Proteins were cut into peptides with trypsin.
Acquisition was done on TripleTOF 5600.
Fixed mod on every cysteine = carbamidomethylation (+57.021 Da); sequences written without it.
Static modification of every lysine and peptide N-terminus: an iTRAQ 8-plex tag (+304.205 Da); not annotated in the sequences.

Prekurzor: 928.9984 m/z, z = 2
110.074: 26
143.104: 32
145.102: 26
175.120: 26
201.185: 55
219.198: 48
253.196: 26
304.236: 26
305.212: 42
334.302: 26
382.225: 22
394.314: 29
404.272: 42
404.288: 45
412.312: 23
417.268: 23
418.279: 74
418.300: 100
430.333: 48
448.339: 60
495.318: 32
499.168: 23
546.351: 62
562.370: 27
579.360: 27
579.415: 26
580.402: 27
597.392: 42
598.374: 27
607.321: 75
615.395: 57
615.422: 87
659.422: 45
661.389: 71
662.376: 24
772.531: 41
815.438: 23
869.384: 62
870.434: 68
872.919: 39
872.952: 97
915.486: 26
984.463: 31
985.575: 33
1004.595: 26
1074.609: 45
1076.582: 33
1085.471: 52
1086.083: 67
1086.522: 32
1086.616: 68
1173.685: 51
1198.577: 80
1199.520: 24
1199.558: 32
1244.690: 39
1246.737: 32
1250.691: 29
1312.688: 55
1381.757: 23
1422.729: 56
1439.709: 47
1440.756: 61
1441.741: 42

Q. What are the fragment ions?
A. 175.120 = y1 +R; 607.321 = y5; 984.463 = y8 +DFD; 1198.577 = y10 +IT; 1439.709 = y12 +QI; 418.300 = b1 +L; 546.351 = b2 +Q; 772.531 = b4 +II; 1250.691 = b8; 1381.757 = b9 +M; 305.212 = whole tag

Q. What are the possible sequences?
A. LQIITDFDMTLSR
ID confidence: confident, 99%
Could also be: -

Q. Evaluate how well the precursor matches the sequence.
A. Since the calculated m/z is 929.0083, the error works out to -10.7 ppm.

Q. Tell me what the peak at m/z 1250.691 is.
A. m/z 1250.691 is b8: the first 8 residues (LQIITDFD), charge 1+.